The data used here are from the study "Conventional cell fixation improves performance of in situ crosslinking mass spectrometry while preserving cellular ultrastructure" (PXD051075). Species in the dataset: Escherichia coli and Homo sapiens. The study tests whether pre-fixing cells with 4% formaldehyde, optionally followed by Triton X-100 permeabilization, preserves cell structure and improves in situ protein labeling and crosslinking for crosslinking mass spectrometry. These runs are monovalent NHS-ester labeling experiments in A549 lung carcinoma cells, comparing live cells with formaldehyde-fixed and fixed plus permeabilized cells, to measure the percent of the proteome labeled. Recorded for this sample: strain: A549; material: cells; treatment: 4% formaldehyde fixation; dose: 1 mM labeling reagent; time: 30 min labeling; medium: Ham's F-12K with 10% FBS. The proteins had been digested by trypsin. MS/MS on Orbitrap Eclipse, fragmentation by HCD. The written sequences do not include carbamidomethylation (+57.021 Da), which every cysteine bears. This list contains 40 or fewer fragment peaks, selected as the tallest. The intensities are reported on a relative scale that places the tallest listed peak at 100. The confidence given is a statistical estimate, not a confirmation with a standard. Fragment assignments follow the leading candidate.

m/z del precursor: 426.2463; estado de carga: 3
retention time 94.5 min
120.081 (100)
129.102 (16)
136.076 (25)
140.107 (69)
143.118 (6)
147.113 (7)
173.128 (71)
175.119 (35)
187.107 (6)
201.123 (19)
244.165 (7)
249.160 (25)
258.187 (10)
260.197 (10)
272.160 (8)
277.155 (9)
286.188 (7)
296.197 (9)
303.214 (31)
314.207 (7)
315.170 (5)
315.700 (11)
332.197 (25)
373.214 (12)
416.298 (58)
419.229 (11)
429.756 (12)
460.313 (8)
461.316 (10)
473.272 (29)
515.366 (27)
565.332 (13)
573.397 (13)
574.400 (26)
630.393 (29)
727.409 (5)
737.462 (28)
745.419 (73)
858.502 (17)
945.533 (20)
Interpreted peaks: 120.08 (F immonium) | 173.13 (int. SL-CO) | 175.12 (y1) | 201.12 (int. SL) | 244.17 (int. K[Propionyl]S-CO) | 258.19 (y4++) | 272.16 (int. K[Propionyl]S) | 286.19 (y2-NH3) | 303.21 (y2) | 315.17 (b2-NH3) | 315.70 (y5++) | 332.20 (b2) | 373.21 (y6++) | 416.30 (y3) | 419.23 (b3) | 429.76 (y7++) | 473.27 (y8++) | 515.37 (y4) | 565.33 (y9++) | 630.39 (y5) | 727.41 (y6-H2O) | 745.42 (y6) | 858.50 (y7) | 945.53 (y8)
Rank 1: FK[Propionyl]SLDDVIKR
Match confidence: highly likely
Elemental formula: C58H97N15O17; Precursor error: -1.3 ppm; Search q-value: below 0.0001; Species: Homo sapiens; Order not shown by the fragments: none